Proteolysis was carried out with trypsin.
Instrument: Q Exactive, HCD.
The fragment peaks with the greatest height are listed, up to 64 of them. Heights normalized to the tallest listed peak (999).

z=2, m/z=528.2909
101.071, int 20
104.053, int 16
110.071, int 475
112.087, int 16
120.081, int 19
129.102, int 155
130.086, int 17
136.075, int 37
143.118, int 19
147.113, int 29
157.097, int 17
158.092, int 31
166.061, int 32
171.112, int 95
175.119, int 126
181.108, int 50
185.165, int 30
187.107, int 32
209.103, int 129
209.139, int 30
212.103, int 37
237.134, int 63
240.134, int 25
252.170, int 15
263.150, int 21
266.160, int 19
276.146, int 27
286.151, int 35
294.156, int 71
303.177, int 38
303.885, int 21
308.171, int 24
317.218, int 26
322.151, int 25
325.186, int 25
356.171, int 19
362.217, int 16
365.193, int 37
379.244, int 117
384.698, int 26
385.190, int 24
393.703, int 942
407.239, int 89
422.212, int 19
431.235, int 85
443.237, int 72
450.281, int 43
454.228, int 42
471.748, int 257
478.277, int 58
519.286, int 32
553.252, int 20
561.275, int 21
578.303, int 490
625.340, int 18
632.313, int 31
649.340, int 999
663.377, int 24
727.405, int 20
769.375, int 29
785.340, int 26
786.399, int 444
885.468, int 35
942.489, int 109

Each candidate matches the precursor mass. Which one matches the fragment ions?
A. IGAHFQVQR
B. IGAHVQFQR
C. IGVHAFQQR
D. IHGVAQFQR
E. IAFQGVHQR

Candidate C.

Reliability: 0.99
Peak identities: 649.340 -> y5; 393.703 -> y6 2+; 578.303 -> y4; 110.071 -> Imm-H; 786.399 -> y6; 471.748 -> y8 2+; 129.102 -> int. GV-CO; 209.103 -> int. HA; 175.119 -> y1; 379.244 -> a4; 942.489 -> y8; 171.112 -> b2; 407.239 -> b4; 431.235 -> y3; 443.237 -> y7 2+; 294.156 -> int. GVH; 237.134 -> int. VH; 478.277 -> b5; 181.108 -> int. HA-CO; 450.281 -> a5; 303.177 -> y2; 365.193 -> int. GVHA; 286.151 -> y2-NH3; 885.468 -> y7; 519.286 -> precursor-H2O 2+; 632.313 -> y5-NH3; 158.092 -> y1-NH3; 209.139 -> int. VH-CO; 769.375 -> y6-NH3; 308.171 -> int. VHA; 385.190 -> y6-NH3 2+; 561.275 -> y4-NH3; 101.071 -> Imm-Q; 356.171 -> int. HAF; 120.081 -> Imm-F; 143.118 -> a2; 625.340 -> b6; 157.097 -> int. GV; 112.087 -> Imm-R-NH3; 252.170 -> b3-H2O